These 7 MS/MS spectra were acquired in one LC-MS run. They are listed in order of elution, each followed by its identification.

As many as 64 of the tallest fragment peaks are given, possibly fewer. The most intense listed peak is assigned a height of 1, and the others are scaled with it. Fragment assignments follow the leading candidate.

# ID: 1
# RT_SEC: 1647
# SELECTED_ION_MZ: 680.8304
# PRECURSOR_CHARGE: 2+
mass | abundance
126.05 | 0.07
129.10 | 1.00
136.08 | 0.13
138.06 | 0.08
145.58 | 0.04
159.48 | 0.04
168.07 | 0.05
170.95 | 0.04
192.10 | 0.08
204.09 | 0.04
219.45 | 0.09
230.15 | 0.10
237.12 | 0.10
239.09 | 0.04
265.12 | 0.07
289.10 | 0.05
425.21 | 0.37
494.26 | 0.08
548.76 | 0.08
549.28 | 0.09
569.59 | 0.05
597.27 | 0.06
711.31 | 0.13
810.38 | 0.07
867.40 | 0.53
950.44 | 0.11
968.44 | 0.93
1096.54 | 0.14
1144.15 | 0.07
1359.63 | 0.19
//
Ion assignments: 136.08 is immonium Y; 230.15 is int TK; 237.12 is a(2); 265.12 is b(2); 425.21 is y(3); 494.26 is b(4); 548.76 is y(10)^2; 597.27 is y(5); 711.31 is y(6); 810.38 is y(7); 867.40 is y(8); 950.44 is y(9)-18; 968.44 is y(9); 1096.54 is y(10)
Shortlist:
#1 YTKTGVNGDSRY | 0.99
Monoisotopic mass: 1359.6419 Da
Mass error: +3.2 ppm
Backbone bonds with an ion: 7 of 11
Protein: Ribosyldihydronicotinamide dehydrogenase [quinone] (NQO2, P16083)
Position in protein: 156-167
Taxon: Homo sapiens

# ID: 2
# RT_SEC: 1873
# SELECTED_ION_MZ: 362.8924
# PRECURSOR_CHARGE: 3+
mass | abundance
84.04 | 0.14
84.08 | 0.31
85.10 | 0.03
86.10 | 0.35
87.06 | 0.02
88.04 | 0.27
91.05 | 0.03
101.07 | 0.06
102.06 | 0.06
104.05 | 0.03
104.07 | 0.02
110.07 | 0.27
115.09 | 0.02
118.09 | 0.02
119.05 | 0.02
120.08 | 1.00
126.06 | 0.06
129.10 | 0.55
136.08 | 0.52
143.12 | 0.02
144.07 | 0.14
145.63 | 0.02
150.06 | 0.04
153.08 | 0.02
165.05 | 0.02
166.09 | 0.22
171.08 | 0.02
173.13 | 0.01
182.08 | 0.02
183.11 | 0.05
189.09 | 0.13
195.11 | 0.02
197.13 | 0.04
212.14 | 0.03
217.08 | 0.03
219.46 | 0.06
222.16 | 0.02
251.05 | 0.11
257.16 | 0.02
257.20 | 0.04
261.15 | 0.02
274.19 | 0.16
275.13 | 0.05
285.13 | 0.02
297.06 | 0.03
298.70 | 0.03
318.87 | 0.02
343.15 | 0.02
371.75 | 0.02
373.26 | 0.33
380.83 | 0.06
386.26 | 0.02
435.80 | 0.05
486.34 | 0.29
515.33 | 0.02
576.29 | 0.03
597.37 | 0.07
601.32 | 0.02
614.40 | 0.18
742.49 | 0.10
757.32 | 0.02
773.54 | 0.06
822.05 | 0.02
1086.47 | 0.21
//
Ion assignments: 84.04 is immonium Q-17; 84.08 is immonium K-17; 86.10 is immonium L/I; 88.04 is a(1); 101.07 is immonium Q; 118.09 is y(1); 189.09 is a(2); 217.08 is b(2); 257.16 is y(2)-17; 274.19 is y(2); 371.75 is y(6)^2; 373.26 is y(3); 435.80 is y(7)^2; 486.34 is y(4); 597.37 is y(5)-17; 601.32 is b(5); 614.40 is y(5); 742.49 is y(6)
Shortlist:
#1 DTKKQIVRV | 0.99
Monoisotopic mass: 1085.6557 Da
Mass error: -0.3 ppm
Backbone bonds with an ion: 7 of 8
Protein: Delta(24)-sterol reductase (DHCR24, Q15392)
Position in protein: 125-133
Taxon: Homo sapiens

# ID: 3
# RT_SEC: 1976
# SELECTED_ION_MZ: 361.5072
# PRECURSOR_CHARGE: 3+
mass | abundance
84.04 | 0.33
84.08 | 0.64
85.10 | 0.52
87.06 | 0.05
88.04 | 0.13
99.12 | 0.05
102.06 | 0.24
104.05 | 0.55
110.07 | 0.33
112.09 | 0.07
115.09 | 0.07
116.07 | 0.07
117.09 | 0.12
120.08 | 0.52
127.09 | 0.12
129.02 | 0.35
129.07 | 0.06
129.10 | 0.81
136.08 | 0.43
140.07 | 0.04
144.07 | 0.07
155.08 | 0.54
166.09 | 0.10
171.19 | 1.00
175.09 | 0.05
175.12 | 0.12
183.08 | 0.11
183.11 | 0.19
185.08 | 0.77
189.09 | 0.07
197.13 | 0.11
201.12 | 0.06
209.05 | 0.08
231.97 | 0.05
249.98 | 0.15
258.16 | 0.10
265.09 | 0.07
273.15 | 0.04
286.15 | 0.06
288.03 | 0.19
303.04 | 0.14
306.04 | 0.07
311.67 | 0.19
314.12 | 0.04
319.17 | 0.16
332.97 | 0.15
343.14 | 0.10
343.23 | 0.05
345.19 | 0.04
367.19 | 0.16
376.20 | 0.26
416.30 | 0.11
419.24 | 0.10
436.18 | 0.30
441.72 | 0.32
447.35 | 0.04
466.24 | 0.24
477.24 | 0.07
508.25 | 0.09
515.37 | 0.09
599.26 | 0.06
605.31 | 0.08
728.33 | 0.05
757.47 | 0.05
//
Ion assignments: 102.06 is a(1); 104.05 is immonium M; 112.09 is immonium R-17; 120.08 is immonium F; 175.12 is y(1); 183.08 is b(2)-18; 311.67 is y(5)^2; 314.12 is b(3)-18; 319.17 is y(3); 367.19 is y(6)-18^2; 376.20 is y(6)^2; 441.72 is y(7)^2; 466.24 is y(4); 477.24 is y(8)^2; 599.26 is b(5)-18; 605.31 is y(5)-17
Shortlist:
#1 EAMERFGSR | 0.99
Monoisotopic mass: 1081.4975 Da
Mass error: +2.1 ppm
Backbone bonds with an ion: 7 of 8
Protein: Peptidyl-prolyl cis-trans isomerase A (PPIA, P62937)
Position in protein: 140-148
Taxon: Homo sapiens

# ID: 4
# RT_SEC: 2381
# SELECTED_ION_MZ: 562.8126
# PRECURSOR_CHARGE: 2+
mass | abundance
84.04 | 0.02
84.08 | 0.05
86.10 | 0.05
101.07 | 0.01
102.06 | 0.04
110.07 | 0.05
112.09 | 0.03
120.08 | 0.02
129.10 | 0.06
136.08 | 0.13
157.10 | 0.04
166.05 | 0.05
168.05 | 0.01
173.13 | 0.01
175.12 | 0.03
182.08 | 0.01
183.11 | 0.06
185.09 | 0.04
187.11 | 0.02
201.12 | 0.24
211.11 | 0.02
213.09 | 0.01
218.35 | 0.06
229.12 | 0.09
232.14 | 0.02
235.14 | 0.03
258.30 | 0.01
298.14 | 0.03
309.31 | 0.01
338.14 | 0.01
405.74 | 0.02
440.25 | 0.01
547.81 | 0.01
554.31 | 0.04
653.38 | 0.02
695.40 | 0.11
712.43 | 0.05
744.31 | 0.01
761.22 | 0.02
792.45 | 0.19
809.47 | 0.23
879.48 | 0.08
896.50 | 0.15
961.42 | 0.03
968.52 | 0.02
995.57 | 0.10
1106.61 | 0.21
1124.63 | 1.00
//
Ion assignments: 84.04 is immonium E-18; 86.10 is immonium L/I; 102.06 is a(1); 112.09 is immonium R-17; 157.10 is int SP-28; 175.12 is y(1); 185.09 is int SP; 187.11 is int VS; 201.12 is a(2); 211.11 is b(2)-18; 229.12 is b(2); 232.14 is y(2); 298.14 is b(3)-18; 440.25 is y(8)-17^2; 695.40 is y(6)-17; 712.43 is y(6); 792.45 is y(7)-17; 809.47 is y(7); 879.48 is y(8)-17; 896.50 is y(8); 995.57 is y(9)
Shortlist:
#1 EVSPPNLRGR | 0.99
Monoisotopic mass: 1123.6098 Da
Mass error: +0.7 ppm
Backbone bonds with an ion: 6 of 9
Protein: Proton myo-inositol cotransporter (SLC2A13, Q96QE2)
Position in protein: 198-207
Taxon: Homo sapiens

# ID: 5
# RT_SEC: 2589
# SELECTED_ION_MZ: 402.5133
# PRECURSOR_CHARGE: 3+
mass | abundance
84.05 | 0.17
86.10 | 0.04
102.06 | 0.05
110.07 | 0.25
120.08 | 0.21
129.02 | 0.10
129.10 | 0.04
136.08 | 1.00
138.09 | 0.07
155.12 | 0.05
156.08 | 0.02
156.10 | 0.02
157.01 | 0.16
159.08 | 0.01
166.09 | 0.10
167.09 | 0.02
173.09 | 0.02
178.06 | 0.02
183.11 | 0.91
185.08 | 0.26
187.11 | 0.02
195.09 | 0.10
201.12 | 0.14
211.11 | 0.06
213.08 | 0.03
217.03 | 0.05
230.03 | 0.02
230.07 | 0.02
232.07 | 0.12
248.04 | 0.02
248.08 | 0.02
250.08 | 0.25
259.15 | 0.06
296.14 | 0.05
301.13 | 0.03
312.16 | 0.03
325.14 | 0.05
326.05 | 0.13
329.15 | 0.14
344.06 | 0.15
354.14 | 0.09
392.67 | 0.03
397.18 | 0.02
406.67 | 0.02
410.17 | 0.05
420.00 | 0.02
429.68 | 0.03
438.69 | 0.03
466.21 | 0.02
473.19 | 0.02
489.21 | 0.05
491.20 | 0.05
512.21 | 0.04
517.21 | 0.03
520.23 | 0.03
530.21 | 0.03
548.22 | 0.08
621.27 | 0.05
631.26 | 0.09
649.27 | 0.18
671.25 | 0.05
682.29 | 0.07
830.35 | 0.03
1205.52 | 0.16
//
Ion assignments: 84.05 is immonium E-18; 102.06 is a(1); 110.07 is immonium H; 120.08 is immonium F; 136.08 is immonium Y; 166.09 is y(1); 201.12 is a(2); 211.11 is b(2)-18; 296.14 is int TGH; 312.16 is b(3)-18; 329.15 is y(2); 354.14 is int HTD; 397.18 is int TGHT; 410.17 is y(6)^2; 429.68 is y(7)-18^2; 438.69 is y(7)^2; 466.21 is y(3); 489.21 is y(8)^2; 491.20 is int HTDH; 517.21 is int TDHY; 682.29 is y(5); 1205.52 is parent
Shortlist:
#1 EVTGHTDHYF | 0.99
Monoisotopic mass: 1204.5149 Da
Mass error: +2.6 ppm
Backbone bonds with an ion: 7 of 9
Protein: Cadherin EGF LAG seven-pass G-type receptor 3 (CELSR3, Q9NYQ7)
Position in protein: 2214-2223
Taxon: Homo sapiens

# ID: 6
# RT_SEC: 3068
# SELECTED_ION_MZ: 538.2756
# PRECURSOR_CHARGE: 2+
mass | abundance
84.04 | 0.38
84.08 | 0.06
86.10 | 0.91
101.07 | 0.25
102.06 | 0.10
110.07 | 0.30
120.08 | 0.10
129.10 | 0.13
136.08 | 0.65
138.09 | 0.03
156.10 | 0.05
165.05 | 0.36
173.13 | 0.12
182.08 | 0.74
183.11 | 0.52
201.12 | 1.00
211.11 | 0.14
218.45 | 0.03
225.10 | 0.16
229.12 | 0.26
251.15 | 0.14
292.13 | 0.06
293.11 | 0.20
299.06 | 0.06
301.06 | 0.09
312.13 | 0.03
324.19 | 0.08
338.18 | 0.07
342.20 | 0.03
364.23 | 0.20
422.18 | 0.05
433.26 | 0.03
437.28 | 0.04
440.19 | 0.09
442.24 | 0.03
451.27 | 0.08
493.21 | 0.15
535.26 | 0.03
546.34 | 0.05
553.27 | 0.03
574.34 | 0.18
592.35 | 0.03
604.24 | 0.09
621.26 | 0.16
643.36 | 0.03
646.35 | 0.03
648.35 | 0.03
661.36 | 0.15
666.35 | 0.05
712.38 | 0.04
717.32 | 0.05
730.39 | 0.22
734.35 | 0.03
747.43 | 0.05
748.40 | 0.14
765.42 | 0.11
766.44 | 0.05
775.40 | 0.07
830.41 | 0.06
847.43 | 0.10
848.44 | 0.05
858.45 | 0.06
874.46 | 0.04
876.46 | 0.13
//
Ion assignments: 84.04 is immonium E-18; 86.10 is immonium L/I; 101.07 is immonium Q; 102.06 is a(1); 110.07 is immonium H; 136.08 is immonium Y; 182.08 is y(1); 201.12 is a(2); 211.11 is b(2)-18; 225.10 is int HS; 229.12 is b(2); 251.15 is int IH; 292.13 is y(2)-18; 293.11 is y(2)-17; 312.13 is int HSS; 324.19 is b(3)-18; 338.18 is int IHS; 342.20 is b(3); 364.23 is int LIH; 437.28 is b(4)-18; 440.19 is int HSSQ; 451.27 is int LIHS; 574.34 is b(5)-18; 592.35 is b(5); 604.24 is y(5)-17; 621.26 is y(5); 661.36 is b(6)-18; 717.32 is y(6)-17; 734.35 is y(6); 748.40 is b(7)-18; 830.41 is y(7)-17; 847.43 is y(7); 876.46 is b(8)-18
Shortlist:
#1 EVLIHSSQY | 0.99
Monoisotopic mass: 1074.5346 Da
Mass error: +1.9 ppm
Backbone bonds with an ion: 5 of 8
Protein: Leucine--tRNA ligase, cytoplasmic (LARS1, Q9P2J5)
Position in protein: 893-901
Taxon: Homo sapiens

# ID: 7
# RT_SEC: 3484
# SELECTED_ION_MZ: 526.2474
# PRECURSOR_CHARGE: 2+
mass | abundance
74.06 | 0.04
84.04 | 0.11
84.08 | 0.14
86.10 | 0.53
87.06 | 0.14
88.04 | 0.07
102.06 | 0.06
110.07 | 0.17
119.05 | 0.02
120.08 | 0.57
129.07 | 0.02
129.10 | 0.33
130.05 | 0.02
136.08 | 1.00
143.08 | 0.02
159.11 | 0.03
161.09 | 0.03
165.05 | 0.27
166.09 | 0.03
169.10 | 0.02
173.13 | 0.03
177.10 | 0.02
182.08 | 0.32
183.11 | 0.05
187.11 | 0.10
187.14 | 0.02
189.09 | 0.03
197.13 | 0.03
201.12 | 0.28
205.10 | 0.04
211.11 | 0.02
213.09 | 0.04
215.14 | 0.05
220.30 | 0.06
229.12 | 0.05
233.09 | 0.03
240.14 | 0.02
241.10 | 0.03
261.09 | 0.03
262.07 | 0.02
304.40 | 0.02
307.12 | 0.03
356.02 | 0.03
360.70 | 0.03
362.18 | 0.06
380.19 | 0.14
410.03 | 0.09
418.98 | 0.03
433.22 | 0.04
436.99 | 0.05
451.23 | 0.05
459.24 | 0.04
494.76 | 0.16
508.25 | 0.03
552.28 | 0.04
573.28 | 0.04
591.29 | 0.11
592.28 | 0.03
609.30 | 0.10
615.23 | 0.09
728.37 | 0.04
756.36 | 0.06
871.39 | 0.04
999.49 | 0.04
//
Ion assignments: 74.06 is immonium T; 84.04 is immonium E-18; 86.10 is immonium L/I; 87.06 is immonium N; 102.06 is a(1); 110.07 is immonium H; 120.08 is immonium F; 136.08 is immonium Y; 177.10 is int GF-28; 182.08 is y(1); 205.10 is int GF; 215.14 is a(2); 362.18 is b(3)-18; 380.19 is b(3); 433.22 is b(4)-18; 451.23 is b(4); 552.28 is b(5); 591.29 is b(6)-18; 609.30 is b(6); 728.37 is a(7); 756.36 is b(7)
Shortlist:
#1 EIHATGFNY | 0.99
Monoisotopic mass: 1050.4771 Da
Mass error: +3.0 ppm
Backbone bonds with an ion: 6 of 8

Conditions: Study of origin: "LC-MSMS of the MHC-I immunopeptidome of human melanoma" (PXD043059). The sample originates from Homo sapiens. Sample conditions: extract: MHC class I immunoprecipitated peptides. The peptides were measured without protease digestion. Recorded on orbitrap.